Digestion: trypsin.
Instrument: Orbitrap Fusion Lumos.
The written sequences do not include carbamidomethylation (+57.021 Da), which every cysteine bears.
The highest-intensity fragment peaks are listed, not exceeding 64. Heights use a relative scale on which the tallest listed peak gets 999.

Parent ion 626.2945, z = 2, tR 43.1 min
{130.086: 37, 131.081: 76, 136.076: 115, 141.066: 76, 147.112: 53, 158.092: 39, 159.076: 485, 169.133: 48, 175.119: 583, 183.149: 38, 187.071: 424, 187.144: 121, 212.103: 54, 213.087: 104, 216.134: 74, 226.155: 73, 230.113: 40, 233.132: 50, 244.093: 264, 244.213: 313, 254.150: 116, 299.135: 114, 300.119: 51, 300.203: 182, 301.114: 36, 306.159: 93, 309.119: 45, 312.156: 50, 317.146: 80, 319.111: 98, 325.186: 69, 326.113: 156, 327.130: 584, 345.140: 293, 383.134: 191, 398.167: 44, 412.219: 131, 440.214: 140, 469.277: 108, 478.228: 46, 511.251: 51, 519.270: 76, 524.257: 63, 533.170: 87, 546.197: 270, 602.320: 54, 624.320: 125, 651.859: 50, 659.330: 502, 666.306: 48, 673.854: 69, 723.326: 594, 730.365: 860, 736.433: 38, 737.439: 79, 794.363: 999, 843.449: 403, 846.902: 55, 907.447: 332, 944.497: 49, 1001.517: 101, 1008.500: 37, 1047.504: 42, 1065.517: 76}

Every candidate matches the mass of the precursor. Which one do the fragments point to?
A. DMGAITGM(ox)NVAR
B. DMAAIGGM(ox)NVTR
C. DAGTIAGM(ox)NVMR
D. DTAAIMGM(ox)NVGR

The peptide is DAGTIAGM(ox)NVMR (C).

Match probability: 0.99
Labelled peaks: 175.119 = y(1) +R, 306.159 = y(2) +M, 519.270 = y(4) +NV, 666.306 = y(5) +M(ox), 723.326 = y(6) +G, 794.363 = y(7) +A, 907.447 = y(8) +I, 1008.500 = y(9) +T, 1065.517 = y(10) +G, 187.071 = b(2) +DA, 244.093 = b(3) +G, 345.140 = b(4) +T, 158.092 = y(1)-NH3, 659.330 = y(6)-CH4SO, 730.365 = y(7)-CH4SO, 843.449 = y(8)-CH4SO, 944.497 = y(9)-CH4SO, 1001.517 = y(10)-CH4SO, 1047.504 = y(10)-H2O, 524.257 = y(10)-H2O^2, 327.130 = b(4)-H2O, 440.214 = b(5)-H2O, 511.251 = b(6)-H2O, 159.076 = a(2), 317.146 = a(4), 212.103 = int AGT-H2O, 230.113 = int AGT